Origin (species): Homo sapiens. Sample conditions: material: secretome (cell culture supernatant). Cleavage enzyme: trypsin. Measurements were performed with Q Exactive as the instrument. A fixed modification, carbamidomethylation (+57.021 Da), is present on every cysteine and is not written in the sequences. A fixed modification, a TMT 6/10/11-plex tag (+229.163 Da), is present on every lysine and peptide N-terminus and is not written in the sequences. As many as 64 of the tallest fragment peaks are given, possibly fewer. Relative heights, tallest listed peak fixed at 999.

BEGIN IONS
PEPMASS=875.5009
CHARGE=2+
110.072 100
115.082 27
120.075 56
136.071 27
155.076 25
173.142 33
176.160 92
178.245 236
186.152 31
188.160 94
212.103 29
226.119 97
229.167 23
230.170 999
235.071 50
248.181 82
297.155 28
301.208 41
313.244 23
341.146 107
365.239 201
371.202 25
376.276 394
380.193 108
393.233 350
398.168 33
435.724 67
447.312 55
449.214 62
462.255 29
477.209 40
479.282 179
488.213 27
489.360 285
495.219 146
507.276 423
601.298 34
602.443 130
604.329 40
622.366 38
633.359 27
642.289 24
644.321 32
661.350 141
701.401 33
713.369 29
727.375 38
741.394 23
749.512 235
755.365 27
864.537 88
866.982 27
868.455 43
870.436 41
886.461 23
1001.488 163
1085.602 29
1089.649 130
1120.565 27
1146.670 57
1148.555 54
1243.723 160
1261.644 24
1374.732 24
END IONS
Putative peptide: YNPGPQDFLLK 99%
Chemical formula: C77[13C]8H130N16[15N]2O21; Error: +0.3 ppm; Matched intensity: 77%; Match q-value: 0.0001; Source protein: DNA repair endonuclease XPF (ERCC4, Q92889); Organism: Homo sapiens; Neutral mass: 1748.987 Da; Order not shown by the fragments: P5-Q6
Fragment matches: 212.103 = internal-NP, 226.119 = internal-PQ, 230.170 = cleaved tag, 341.146 = internal-PQD, 365.239 = a1, 376.276 = y1, 380.193 = internal-PGPQ, 393.233 = b1, 398.168 = internal-GPQD, 479.282 = a2, 488.213 = internal-PQDF, 489.360 = y2, 495.219 = internal-PGPQD, 507.276 = b2, 601.298 = internal-PQDFL, 602.443 = y3, 604.329 = b3, 622.366 = y9++, 633.359 = a4, 642.289 = internal-PGPQDF, 644.321 = b4-NH3, 661.350 = b4, 749.512 = y4, 864.537 = y5, 866.982 = precursor-NH3++, 868.455 = b6-H2O, 886.461 = b6, 1001.488 = b7, 1089.649 = y7, 1120.565 = a8, 1146.670 = y8, 1148.555 = b8, 1243.723 = y9, 1261.644 = b9, 1374.732 = b10